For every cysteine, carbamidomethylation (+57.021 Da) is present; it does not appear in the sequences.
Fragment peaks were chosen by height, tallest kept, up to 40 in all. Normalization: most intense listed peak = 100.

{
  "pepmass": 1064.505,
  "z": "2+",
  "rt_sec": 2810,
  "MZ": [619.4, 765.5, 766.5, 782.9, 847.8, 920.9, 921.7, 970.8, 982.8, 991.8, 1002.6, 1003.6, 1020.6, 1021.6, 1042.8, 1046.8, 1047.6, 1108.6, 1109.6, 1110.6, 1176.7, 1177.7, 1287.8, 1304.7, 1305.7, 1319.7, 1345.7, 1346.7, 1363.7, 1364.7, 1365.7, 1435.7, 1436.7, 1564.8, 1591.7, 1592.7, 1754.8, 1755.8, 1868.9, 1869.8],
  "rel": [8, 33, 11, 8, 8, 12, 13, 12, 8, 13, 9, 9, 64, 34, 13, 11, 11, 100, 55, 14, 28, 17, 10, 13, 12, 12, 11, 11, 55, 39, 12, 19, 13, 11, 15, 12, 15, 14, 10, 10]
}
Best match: GMVFEEMQRPGTPMYNIK
Match confidence: 99%
Modifications: none | Elemental formula: C93H146N24O27S3 | Bonds covered: 13 of 17 | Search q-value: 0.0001 | Species: Chlamydomonas reinhardtii | Order not fixed by the main ion series: G1-M2, P10-T12, P13-M14
Ions assigned: 765.5: y(6) | 766.5: y(6) M+1 | 782.9: y(13)(2+) | 847.8: y(14)(2+) | 920.9: y(15)(2+) | 970.8: y(16)(2+) | 991.8: b(17)(2+) | 1002.6: y(9)-H2O | 1003.6: y(9)-NH3 | 1020.6: y(9) | 1021.6: y(9) M+1 | 1108.6: b(9) | 1109.6: b(9) M+1 | 1176.7: y(10) | 1177.7: y(10) M+1 | 1287.8: y(11)-NH3 | 1304.7: y(11) | 1305.7: y(11) M+1 | 1345.7: b(12)-H2O | 1363.7: b(12) | 1364.7: b(12) M+1 | 1435.7: y(12) | 1436.7: y(12) M+1 | 1564.8: y(13) | 1591.7: b(14) | 1592.7: b(14) M+1 | 1754.8: b(15) | 1755.8: b(15) M+1 | 1868.9: b(16) | 1869.8: b(16) M+1

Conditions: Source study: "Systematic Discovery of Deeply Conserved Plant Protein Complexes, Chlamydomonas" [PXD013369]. Organism of origin: Chlamydomonas reinhardtii. Digest: trypsin. The method of fragmentation was CID. Expect fragment mass errors of up to 0.5 m/z.